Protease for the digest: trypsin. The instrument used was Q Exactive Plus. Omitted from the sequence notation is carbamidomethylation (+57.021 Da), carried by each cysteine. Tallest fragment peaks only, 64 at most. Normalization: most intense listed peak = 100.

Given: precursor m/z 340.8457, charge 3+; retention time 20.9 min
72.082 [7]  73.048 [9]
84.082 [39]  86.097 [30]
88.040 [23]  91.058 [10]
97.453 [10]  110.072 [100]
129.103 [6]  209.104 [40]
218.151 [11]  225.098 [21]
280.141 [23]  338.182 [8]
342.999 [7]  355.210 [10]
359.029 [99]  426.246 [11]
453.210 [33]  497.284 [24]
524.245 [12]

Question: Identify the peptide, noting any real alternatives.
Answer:
  HSLDAAAHAK: 99%

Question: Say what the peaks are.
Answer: immonium K-NH3 at 84.082 | immonium L/I at 86.097 | immonium D at 88.040 | immonium H at 110.072 | y1-H2O at 129.103 | AH internal at 209.104 | y2 at 218.151 | b2 at 225.098 | AAH internal at 280.141 | b3 at 338.182 | y3 at 355.210 | y4 at 426.246 | b4 at 453.210 | y5 at 497.284 | b5 at 524.245

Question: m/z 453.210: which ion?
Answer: The peak at m/z 453.210 is the ion b4, which here means the first 4 residues (HSLD), charge 1+.

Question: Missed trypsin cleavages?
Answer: There are none.